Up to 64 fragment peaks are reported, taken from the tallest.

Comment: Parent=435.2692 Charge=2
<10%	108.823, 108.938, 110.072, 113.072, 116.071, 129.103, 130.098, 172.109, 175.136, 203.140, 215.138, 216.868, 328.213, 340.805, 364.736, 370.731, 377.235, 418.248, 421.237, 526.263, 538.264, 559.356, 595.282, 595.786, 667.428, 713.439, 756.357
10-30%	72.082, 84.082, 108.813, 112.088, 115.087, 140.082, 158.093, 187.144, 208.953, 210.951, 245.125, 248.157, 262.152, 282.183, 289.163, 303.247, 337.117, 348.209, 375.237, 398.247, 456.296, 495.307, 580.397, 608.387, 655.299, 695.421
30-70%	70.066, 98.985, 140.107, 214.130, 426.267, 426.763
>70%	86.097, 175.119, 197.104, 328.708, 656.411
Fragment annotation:
175.12 → y1 +R
262.15 → y2 +S
375.24 → y3 +L
559.36 → y4 +K[Propionyl]
656.41 → y5 +P
328.71 → y5++
214.13 → b2 +GR
495.31 → b4 +PK[Propionyl]
248.16 → b4++
608.39 → b5 +L
695.42 → b6 +S
348.21 → b6++
158.09 → y1-NH3
245.13 → y2-NH3
398.25 → y6-NH3++
197.10 → b2-NH3
580.40 → a5
667.43 → a6
426.27 → prec-H2O++
426.76 → prec-NH3++
282.18 → internal PK[Propionyl]
70.07 → Imm-P
86.10 → Imm-L/I
112.09 → Imm-R-NH3
Peptide candidates:
  GRPK[Propionyl]LSR (very likely)
PTMs: propionylation on K4
Formula: C37H68N14O10
Calculated mass: 868.5243 Da
Precursor mass error: -0.5 ppm
Intensity explained: 61%
Bonds covered: 5 of 6
Protein match: Bifunctional arginine demethylase and lysyl-hydroxylase JMJD6 (JMJD6, Q6NYC1)
Observed mass: 868.524 Da
Stretches of unproven order: G1-R2

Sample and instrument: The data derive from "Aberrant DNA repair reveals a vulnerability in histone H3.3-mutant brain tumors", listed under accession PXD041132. The sample originates from Homo sapiens. Total extracts run on SDS-PAGE; histone and SNAP-H3.3 bands excised, propionylated, trypsin digested, C8 StageTip cleaned; C18 nanoLC 50-min gradient, Q Exactive HF DDA top10. Conditions of this sample: strain: U2OS; material: cells (histone gel bands from total extract). Digestion: trypsin. Fragmentation by HCD; spectra measured on Q Exactive HF.